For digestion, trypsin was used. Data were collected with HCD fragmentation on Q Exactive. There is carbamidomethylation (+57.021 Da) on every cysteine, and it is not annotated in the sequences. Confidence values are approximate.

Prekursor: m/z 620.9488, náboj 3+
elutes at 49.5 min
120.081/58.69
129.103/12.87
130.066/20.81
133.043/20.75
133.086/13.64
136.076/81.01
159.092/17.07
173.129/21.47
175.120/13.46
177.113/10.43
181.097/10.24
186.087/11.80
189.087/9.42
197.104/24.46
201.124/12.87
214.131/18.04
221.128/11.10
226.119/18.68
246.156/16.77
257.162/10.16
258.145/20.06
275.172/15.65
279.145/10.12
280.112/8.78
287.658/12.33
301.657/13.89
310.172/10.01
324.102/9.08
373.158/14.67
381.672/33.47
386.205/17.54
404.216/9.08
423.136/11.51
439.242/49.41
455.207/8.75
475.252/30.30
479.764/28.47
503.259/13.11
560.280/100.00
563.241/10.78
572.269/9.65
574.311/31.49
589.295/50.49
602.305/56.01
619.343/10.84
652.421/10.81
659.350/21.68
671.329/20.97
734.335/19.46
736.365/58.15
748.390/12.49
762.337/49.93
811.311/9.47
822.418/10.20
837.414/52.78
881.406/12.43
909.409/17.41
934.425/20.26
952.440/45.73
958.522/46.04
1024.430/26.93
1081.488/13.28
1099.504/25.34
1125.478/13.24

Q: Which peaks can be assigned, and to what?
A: {"275.172": "y2", "404.216": "y3", "475.252": "y4", "589.295": "y5", "736.365": "y6", "837.414": "y7", "952.440": "y8", "1099.504": "y9", "214.131": "b2", "439.242": "b4", "602.305": "b5", "301.657": "b5(2+)", "762.337": "b6", "381.672": "b6(2+)", "909.409": "b7", "455.207": "b7(2+)", "1024.430": "b8", "1125.478": "b9", "563.241": "b9(2+)", "129.103": "y1-18", "257.162": "y2-18", "258.145": "y2-17", "386.205": "y3-18", "572.269": "y5-17", "934.425": "y8-18", "1081.488": "y9-18", "197.104": "b2-17", "373.158": "b6-17(2+)", "574.311": "a5", "881.406": "a7", "186.087": "internal-NA", "226.119": "internal-PQ", "324.102": "internal-YC", "423.136": "internal-CFD", "811.311": "internal-PQYCFD", "120.081": "immonium F", "133.043": "immonium C(cam)", "136.076": "immonium Y"}

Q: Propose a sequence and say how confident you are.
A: GRPQYCFDTFNAEQK
How sure: firm, 99%
Could also be: none

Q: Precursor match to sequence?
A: Compared with the calculated m/z (620.9493), the error amounts to -0.8 ppm.

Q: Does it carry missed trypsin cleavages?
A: It has none.

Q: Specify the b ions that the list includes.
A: b2, b4, b5, b6, b7, b8 and b9.

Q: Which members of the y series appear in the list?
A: y2, y3, y4, y5, y6, y7, y8 and y9.